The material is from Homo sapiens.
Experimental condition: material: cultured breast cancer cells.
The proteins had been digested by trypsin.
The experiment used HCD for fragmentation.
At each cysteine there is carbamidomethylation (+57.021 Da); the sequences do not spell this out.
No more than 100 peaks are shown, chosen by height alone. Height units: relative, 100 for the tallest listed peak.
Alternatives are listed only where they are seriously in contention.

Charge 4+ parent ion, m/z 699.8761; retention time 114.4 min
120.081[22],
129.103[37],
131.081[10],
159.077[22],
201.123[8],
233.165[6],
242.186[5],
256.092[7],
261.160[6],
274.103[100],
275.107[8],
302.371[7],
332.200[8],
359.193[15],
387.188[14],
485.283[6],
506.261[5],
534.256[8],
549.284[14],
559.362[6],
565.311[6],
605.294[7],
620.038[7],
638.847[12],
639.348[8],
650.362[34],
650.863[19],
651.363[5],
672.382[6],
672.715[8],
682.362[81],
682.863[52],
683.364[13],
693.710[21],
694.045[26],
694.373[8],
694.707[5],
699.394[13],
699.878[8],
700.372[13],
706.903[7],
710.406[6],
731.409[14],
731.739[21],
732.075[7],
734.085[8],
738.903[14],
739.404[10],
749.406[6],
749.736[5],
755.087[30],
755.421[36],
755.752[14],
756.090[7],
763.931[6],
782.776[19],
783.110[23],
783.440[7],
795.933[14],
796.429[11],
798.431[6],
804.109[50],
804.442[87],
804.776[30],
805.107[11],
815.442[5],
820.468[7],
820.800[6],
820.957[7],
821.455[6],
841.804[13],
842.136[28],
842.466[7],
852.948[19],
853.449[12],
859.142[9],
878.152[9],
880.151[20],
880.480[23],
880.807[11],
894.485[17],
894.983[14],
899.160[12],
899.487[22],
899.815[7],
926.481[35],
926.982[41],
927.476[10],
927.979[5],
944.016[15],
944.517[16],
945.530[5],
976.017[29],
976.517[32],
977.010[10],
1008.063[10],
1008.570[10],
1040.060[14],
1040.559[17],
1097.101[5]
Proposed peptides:
  TGDLFAIKVFNNISFLRPVDVQM(ox)R 0.99
Modified residues: oxidation on M23
Molecular formula: C127H202N34O35S
Monoisotopic mass: 2795.4793 Da
Precursor error: -1.4 ppm
Intensity explained: 84%
Order not fixed by the main ion series: L16-D20, V21-R24
Fragment assignments:
549.284: y4+
565.311: y9++
638.847: y10++ +F
682.362: y11++ +S
738.903: y12++ +I
795.933: y13++ +N
852.948: y14++ +N
926.481: y15++ +F
976.017: y16++ +V
1040.060: y17++ +K
693.710: y17+++
731.409: y18+++ +I
755.087: y19+++ +A
804.109: y20+++ +F
841.804: y21+++ +L
880.151: y22+++ +D
899.160: y23+++ +G
159.077: b2+ +TG
274.103: b3+ +D
387.188: b4+ +L
534.256: b5+ +F
605.294: b6+ +A
485.283: y4-CH4SO+
796.429: y7-CH4SO+
650.362: y11-CH4SO++
706.903: y12-CH4SO++
763.931: y13-CH4SO++
894.485: y15-CH4SO++
944.016: y16-CH4SO++
1008.063: y17-CH4SO++
256.092: b3-H2O+
131.081: a2+
359.193: a4+
506.261: a5+
699.878: p++++
201.123: int. IS
233.165: int. LF-CO
242.186: int. IK
261.160: int. LF
332.200: int. LFA
120.081: Imm-F
275.107: b3+ M+1
639.348: y10++ M+1
650.863: y11-CH4SO++ M+1
651.363: y11-CH4SO++ M+2
682.863: y11++ M+1
683.364: y11++ M+2
694.045: y17+++ M+1
731.739: y18+++ M+1
732.075: y18+++ M+2
739.404: y12++ M+1
755.421: y19+++ M+1
755.752: y19+++ M+2
756.090: y19+++ M+3
804.442: y20+++ M+1
804.776: y20+++ M+2
805.107: y20+++ M+3
842.136: y21+++ M+1
842.466: y21+++ M+2
853.449: y14++ M+1
880.480: y22+++ M+1
880.807: y22+++ M+2
894.983: y15-CH4SO++ M+1
899.487: y23+++ M+1
899.815: y23+++ M+2
926.982: y15++ M+1
927.476: y15++ M+2
927.979: y15++ M+3
944.517: y16-CH4SO++ M+1
976.517: y16++ M+1
1008.570: y17-CH4SO++ M+1
1040.559: y17++ M+1